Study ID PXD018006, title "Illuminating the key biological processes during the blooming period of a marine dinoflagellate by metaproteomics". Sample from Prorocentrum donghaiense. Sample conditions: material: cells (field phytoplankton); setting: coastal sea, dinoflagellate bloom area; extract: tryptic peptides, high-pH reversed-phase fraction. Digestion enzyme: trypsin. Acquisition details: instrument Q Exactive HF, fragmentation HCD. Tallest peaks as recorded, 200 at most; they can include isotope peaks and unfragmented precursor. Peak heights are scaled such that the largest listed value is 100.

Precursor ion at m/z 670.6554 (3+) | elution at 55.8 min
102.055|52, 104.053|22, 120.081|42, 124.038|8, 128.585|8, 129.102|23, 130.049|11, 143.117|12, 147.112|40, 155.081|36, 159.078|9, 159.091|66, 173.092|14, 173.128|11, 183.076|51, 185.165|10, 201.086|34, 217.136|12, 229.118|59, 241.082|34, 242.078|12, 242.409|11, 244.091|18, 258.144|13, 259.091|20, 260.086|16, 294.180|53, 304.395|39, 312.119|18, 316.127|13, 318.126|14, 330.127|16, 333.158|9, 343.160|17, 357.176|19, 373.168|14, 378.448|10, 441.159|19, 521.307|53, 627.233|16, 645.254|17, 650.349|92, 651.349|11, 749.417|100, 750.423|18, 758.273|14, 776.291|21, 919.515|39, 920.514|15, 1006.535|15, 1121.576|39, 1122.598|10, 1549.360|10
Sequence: EAEEWMIDSGLVENLFK
Probability: 0.99
Modifications: none; Mass error: -0.4 ppm; Share of listed intensity explained: 85%; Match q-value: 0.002; Neutral mass: 2008.944 Da
Matched peaks: 102.055 a1; 104.053 imm M; 120.081 imm F; 129.102 y1-H2O; 147.112 y1; 159.091 imm W; 173.092 a2; 183.076 b2-H2O; 201.086 b2; 229.118 internal ID; 241.082 internal EE-H2O; 242.078 internal DSG-H2O; 244.091 internal EN; 258.144 internal SGL; 259.091 internal EE; 260.086 internal DSG; 294.180 y2; 312.119 b3-H2O; 316.127 internal EW; 318.126 internal WM; 330.127 b3; 343.160 internal VEN; 357.176 internal ENL; 373.168 internal IDSG; 441.159 b4-H2O; 521.307 y4; 627.233 b5-H2O; 645.254 b5; 650.349 y5; 651.349 y5+i; 749.417 y6; 750.423 y6+i; 758.273 b6-H2O; 776.291 b6; 919.515 y8; 920.514 y8+i; 1006.535 y9; 1121.576 y10